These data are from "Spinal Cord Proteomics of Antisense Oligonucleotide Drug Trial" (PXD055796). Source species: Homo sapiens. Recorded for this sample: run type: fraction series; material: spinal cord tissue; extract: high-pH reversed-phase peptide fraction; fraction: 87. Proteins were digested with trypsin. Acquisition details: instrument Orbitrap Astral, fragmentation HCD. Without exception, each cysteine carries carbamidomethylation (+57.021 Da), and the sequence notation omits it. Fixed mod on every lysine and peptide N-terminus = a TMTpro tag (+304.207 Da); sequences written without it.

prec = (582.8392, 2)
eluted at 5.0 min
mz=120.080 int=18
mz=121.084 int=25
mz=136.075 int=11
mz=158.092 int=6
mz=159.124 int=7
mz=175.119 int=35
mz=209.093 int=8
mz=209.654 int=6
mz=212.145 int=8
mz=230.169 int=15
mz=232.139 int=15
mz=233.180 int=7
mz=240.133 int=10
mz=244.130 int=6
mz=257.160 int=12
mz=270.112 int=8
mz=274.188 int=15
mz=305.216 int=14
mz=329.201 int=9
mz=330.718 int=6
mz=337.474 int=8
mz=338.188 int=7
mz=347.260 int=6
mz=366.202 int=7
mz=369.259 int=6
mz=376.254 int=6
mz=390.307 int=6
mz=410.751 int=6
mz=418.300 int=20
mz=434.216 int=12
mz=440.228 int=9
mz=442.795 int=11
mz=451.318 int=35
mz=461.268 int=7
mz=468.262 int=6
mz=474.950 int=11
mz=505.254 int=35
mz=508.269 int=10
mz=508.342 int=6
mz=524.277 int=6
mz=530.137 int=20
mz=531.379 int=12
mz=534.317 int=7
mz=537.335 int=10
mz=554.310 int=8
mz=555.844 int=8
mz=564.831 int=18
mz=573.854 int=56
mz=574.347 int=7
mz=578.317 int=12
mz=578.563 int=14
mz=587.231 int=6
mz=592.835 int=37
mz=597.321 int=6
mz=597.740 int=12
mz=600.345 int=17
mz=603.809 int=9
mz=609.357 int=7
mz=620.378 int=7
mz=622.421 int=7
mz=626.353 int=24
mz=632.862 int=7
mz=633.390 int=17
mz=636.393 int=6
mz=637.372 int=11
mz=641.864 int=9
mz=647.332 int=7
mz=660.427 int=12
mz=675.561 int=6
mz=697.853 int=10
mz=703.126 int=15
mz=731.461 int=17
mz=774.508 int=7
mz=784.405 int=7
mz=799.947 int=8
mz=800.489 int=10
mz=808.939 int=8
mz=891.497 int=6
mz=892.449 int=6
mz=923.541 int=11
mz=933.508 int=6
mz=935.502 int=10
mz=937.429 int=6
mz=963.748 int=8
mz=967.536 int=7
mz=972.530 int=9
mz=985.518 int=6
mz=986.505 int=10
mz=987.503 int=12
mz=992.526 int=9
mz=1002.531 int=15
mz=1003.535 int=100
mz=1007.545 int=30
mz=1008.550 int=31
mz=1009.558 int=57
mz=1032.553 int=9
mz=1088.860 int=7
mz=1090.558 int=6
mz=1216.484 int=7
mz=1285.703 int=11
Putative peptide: LLEACVR
Assignment confidence: medium, 75%
Competing matches: another sequence or form [very low, 25%]
Precursor neutral mass: 1163.664 Da
Fragment matches: y(1)-NH3 at 158.092, y(1) at 175.119, y(2)-NH3 at 257.160, y(2) at 274.188, whole tag at 305.216, a(1) at 390.307, b(1) at 418.300, y(3) at 434.216, y(4) at 505.254, b(2) at 531.379, b(3) at 660.427, b(4) at 731.461, b(5) at 891.497